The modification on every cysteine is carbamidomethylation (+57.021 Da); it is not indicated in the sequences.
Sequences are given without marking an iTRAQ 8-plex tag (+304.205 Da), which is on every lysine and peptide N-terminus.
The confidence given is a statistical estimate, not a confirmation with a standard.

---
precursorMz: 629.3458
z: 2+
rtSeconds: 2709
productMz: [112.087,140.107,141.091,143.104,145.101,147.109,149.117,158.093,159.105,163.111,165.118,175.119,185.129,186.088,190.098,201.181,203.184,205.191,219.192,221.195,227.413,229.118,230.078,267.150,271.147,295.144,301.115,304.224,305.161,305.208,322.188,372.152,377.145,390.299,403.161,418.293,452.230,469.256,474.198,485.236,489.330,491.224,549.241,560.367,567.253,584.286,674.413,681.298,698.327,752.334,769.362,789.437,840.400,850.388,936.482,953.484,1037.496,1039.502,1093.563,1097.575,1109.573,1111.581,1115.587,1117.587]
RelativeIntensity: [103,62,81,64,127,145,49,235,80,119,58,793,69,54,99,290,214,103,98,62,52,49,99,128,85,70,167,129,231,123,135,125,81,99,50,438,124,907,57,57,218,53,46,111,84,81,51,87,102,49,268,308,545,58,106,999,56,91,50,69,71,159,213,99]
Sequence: LAANDFFR [very strong]
PTMs: only the fixed ones
Chemical formula: C51[13C]7H88N15[15N]O15
Monoisotopic mass: 1256.6820 Da
Bonds covered: 7 of 7
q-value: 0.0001
Residues the ladder does not order: none
What each peak is: imm R-NH3 = 112.087 | y1-NH3 = 158.093 | y1 = 175.119 | internal AN = 186.088 | internal ND = 230.078 | internal FF-CO = 267.150 | internal FF = 295.144 | internal AND = 301.115 | y2-NH3 = 305.161 | y2 = 322.188 | internal AAND = 372.152 | internal NDF = 377.145 | a1 = 390.299 | b1 = 418.293 | y3-NH3 = 452.230 | y3 = 469.256 | b2 = 489.330 | b3 = 560.367 | y4-NH3 = 567.253 | y4 = 584.286 | b4 = 674.413 | y5-NH3 = 681.298 | y5 = 698.327 | y6-NH3 = 752.334 | y6 = 769.362 | b5 = 789.437 | y7 = 840.400

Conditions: The sample is from Capra hircus. The sample: strain: Anhui white goat; material: ovary; itraq mix: prepubertal and pubertal ovaries. The proteins were cleaved with trypsin. Analysis was carried out on Q Exactive HF.